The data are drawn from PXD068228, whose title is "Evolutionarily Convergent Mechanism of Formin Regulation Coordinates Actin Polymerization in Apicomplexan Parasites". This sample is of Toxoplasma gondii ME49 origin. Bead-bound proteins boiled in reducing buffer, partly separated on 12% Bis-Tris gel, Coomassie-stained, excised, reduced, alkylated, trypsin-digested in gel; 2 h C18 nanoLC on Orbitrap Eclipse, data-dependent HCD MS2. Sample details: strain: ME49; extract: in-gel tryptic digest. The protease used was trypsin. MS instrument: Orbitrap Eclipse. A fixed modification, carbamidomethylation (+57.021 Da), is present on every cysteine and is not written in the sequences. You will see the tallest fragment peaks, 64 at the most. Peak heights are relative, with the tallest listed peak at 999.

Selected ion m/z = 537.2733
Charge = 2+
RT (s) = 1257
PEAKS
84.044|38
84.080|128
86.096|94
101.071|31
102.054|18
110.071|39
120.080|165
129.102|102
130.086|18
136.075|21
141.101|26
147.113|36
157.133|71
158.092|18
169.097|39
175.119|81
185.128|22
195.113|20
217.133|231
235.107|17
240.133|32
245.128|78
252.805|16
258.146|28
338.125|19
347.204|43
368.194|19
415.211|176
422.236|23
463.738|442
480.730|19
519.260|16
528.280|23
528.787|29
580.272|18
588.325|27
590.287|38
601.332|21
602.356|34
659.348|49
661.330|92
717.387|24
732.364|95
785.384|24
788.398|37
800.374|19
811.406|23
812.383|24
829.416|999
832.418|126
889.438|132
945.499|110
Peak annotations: 175.119 = y1+ +R, 347.204 = y3+ +TA, 590.287 = y5+ +QD, 661.330 = y6+ +A, 732.364 = y7+ +A, 829.416 = y8+ +P, 415.211 = y8++, 463.738 = y9++ +P, 245.128 = b2+ +FP, 158.092 = y1-NH3+, 811.406 = y8-H2O+, 812.383 = y8-NH3+, 217.133 = a2+, 141.101 = int PA-CO, 169.097 = int PA, 195.113 = int PP, 240.133 = int PAA, 368.194 = int PAAQ, 580.272 = int PPAAQD, 84.044 = immonium Q-NH3, 101.071 = immonium Q, 120.080 = immonium F
Proposed peptides: {"FPPAAQDTAR": "99%"}
Modifications: none
Molecular formula: C47H72N14O15
Calculated mass: 1072.5302 Da
Precursor mass error: +1.8 ppm
From protein: Anonymous antigen-1, putative (TGME49_312630, S8ERI9)
Protein's organism: Toxoplasma gondii